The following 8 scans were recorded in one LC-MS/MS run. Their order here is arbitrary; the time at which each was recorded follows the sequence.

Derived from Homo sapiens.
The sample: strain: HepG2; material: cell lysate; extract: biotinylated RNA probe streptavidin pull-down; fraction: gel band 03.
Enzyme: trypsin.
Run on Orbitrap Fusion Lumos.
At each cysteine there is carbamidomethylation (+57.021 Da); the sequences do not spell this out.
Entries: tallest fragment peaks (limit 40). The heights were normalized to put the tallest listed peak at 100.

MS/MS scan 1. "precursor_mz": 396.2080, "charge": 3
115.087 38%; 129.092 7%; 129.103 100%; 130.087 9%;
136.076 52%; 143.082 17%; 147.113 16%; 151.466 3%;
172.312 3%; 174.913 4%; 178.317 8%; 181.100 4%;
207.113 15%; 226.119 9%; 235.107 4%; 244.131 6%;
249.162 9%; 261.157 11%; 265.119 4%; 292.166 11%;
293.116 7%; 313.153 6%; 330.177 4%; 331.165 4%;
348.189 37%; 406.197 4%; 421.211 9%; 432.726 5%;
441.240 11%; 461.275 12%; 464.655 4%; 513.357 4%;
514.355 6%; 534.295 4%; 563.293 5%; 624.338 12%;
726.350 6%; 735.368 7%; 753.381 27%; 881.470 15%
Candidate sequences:
1) AAYKEYISNK, confident
Peak annotations:
  115.09 a2
  129.10 y1-H2O
  130.09 y1-NH3
  136.08 immonium Y
  143.08 b2
  147.11 y1
  207.11 AY-CO internal
  235.11 AY internal
  244.13 y2-NH3
  261.16 y2
  265.12 EY-CO internal
  292.17 YK internal
  293.12 EY internal
  330.18 y3-H2O
  331.17 y3-NH3
  348.19 y3
  406.20 EYI internal
  421.21 YKE internal
  432.73 y7-NH3^2
  441.24 y7^2
  461.28 y4
  534.30 KEYI internal
  563.29 b5
  624.34 y5
  726.35 b6
  735.37 y6-H2O
  753.38 y6
  881.47 y7
Eluted at 14.6 min

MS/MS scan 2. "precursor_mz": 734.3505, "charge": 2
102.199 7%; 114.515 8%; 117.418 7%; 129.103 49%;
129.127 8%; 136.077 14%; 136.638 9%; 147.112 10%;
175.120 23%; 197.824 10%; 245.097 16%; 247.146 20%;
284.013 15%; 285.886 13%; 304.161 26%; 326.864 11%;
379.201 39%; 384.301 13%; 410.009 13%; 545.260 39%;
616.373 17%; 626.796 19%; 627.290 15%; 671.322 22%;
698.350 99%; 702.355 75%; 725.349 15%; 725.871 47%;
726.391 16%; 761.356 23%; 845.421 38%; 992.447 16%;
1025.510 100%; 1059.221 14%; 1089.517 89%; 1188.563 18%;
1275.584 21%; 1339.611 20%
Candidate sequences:
1) KSYPM(ox)FPAPEER, confident
Peak annotations:
  136.08 immonium Y
  175.12 y1
  245.10 PM(ox) internal
  304.16 y2
  379.20 b3
  545.26 y9^2
  626.80 y10^2
  698.35 y6
  702.36 precursor-CH4SO^2
  725.35 precursor-H2O^2
  845.42 y7
  992.45 y8
  1025.51 y9-CH4SO
  1089.52 y9
  1275.58 b11-H2O
  1339.61 y11
Eluted at 17.6 min

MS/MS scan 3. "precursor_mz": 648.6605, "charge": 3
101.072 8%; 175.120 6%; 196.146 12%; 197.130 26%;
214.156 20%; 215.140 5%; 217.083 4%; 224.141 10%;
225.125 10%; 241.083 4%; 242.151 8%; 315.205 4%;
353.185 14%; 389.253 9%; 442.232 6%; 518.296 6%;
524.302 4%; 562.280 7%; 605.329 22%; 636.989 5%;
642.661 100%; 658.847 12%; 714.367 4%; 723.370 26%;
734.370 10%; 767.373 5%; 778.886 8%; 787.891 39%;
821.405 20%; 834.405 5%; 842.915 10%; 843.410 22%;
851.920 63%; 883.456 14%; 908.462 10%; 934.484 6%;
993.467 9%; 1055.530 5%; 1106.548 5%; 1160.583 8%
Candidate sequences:
1) QLQEERPELSESELTR, confident
Peak annotations:
  101.07 a1
  175.12 y1
  197.13 LT-H2O internal
  214.16 a2
  215.14 LT internal
  217.08 SE internal
  224.14 b2-H2O
  225.13 b2-NH3
  242.15 b2
  353.19 b3-NH3
  389.25 y3
  518.30 y4
  605.33 y5
  642.66 precursor-H2O^3
  658.85 y11^2
  714.37 y12-H2O^2
  723.37 y12^2
  734.37 y6
  767.37 b6-NH3
  778.89 y13-H2O^2
  787.89 y13^2
  821.41 y7
  842.92 y14-H2O^2
  843.41 y14-NH3^2
  851.92 y14^2
  908.46 y15^2
  934.48 y8
  993.47 b8-NH3
  1106.55 b9-NH3
  1160.58 y10
Eluted at 19.2 min

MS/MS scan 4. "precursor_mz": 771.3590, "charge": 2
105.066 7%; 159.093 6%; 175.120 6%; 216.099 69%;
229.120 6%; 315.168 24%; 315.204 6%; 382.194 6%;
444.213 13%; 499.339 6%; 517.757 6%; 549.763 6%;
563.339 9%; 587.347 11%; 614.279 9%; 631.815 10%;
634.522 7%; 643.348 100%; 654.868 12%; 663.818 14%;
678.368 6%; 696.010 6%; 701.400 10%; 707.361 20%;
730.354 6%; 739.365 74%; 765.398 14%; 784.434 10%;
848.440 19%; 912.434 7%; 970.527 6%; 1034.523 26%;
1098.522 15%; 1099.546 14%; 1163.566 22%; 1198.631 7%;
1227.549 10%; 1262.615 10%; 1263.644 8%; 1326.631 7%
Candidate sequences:
1) SQVEWM(ox)SDKLM(ox)R, confident
Peak annotations:
  159.09 immonium W
  175.12 y1
  216.10 b2
  315.17 b3
  444.21 b4
  499.34 y4-CH4SO
  549.76 y8^2
  563.34 y4
  614.28 y9^2
  631.82 y10-CH4SO^2
  663.82 y10^2
  678.37 y5
  701.40 y6-CH4SO
  739.37 precursor-CH4SO^2
  765.40 y6
  848.44 y7-CH4SO
  912.43 y7
  1034.52 y8-CH4SO
  1098.52 y8
  1163.57 y9-CH4SO
  1227.55 y9
  1326.63 y10
Eluted at 17.2 min

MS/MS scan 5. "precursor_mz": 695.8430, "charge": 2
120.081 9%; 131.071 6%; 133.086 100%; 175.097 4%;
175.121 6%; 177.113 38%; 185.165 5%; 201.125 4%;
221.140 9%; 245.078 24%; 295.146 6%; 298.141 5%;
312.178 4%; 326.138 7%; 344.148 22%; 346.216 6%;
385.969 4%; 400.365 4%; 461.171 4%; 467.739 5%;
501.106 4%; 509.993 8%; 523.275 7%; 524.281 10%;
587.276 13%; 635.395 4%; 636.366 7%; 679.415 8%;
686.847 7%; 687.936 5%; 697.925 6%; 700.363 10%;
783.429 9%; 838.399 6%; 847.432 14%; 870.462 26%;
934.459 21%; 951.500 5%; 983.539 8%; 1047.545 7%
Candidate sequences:
1) EDVLSFIQM(ox)HR, confident
Peak annotations:
  120.08 immonium F
  175.12 y1
  245.08 b2
  312.18 y2
  326.14 b3-H2O
  344.15 b3
  467.74 y7^2
  523.28 y4-CH4SO
  524.28 y8^2
  587.28 y4
  636.37 y5-CH4SO
  686.85 precursor-H2O^2
  700.36 y5
  783.43 y6-CH4SO
  847.43 y6
  870.46 y7-CH4SO
  934.46 y7
  1047.55 y8
Eluted at 22.8 min

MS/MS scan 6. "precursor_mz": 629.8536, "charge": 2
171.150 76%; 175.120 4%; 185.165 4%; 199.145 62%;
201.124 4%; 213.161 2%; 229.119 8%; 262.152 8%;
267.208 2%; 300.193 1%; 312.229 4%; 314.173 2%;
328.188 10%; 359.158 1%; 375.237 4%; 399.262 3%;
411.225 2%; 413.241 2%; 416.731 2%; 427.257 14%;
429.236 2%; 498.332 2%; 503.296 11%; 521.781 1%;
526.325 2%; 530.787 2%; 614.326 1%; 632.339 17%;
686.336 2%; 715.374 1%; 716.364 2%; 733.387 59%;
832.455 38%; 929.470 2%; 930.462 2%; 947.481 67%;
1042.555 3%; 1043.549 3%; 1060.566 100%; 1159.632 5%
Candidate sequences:
1) VVLDVTEQISR, confident
Peak annotations:
  171.15 a2
  175.12 y1
  185.17 VL-CO internal
  199.15 b2
  201.12 VT internal
  213.16 VL internal
  229.12 LD internal
  262.15 y2
  312.23 b3
  328.19 VLD internal
  359.16 TEQ internal
  375.24 y3
  399.26 a4
  416.73 y7^2
  427.26 b4
  429.24 LDVT internal
  498.33 a5
  503.30 y4
  521.78 y9-H2O^2
  526.33 b5
  530.79 y9^2
  614.33 y5-H2O
  632.34 y5
  715.37 y6-H2O
  716.36 y6-NH3
  733.39 y6
  832.46 y7
  929.47 y8-H2O
  930.46 y8-NH3
  947.48 y8
  1042.56 y9-H2O
  1043.55 y9-NH3
  1060.57 y9
  1159.63 y10
Eluted at 21.2 min

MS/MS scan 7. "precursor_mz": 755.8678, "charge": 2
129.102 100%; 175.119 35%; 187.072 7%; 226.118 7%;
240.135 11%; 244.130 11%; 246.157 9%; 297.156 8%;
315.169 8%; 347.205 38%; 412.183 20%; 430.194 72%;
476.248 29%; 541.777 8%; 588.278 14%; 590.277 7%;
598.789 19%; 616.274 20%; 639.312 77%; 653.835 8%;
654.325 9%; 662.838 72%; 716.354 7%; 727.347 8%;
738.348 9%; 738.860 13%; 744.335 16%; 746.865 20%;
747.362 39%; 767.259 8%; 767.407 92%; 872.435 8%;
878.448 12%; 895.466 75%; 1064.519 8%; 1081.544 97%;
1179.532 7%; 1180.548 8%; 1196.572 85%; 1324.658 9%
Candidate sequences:
1) GEKDWQKYETAR, confident
Peak annotations:
  175.12 y1
  187.07 b2
  244.13 KD internal
  246.16 y2
  297.16 b3-H2O
  315.17 b3
  347.21 y3
  412.18 b4-H2O
  430.19 b4
  476.25 y4
  588.28 a5
  590.28 y9-NH3^2
  598.79 y9^2
  616.27 b5
  639.31 y5
  653.84 y10-H2O^2
  654.33 y10-NH3^2
  662.84 y10^2
  744.34 b6
  746.87 precursor-H2O^2
  747.36 precursor-NH3^2
  767.41 y6
  872.44 b7
  895.47 y7
  1064.52 y8-NH3
  1081.54 y8
  1196.57 y9
  1324.66 y10
Eluted at 15.7 min

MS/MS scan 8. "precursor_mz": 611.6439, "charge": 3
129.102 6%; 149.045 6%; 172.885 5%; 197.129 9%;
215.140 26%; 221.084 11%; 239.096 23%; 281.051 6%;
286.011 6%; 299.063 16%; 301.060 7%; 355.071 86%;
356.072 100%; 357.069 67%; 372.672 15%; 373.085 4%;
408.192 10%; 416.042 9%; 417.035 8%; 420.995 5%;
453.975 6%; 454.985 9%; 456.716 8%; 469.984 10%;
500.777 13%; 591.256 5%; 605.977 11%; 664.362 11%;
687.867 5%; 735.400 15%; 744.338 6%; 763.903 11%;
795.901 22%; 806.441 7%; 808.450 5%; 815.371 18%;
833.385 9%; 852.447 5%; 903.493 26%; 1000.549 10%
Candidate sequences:
1) ELSEM(ox)RAPPAATNSSKK, confident
Peak annotations:
  129.10 y1-H2O
  215.14 a2
  372.67 b6-H2O^2
  408.19 b7-H2O^2
  456.72 b8-H2O^2
  500.78 y10^2
  605.98 precursor-NH3^3
  664.36 y6
  687.87 y13^2
  735.40 y7
  744.34 b6-H2O
  763.90 y15-CH4SO^2
  795.90 y15^2
  806.44 y8
  815.37 b7-H2O
  833.39 b7
  852.45 y16^2
  903.49 y9
  1000.55 y10
Eluted at 11.9 min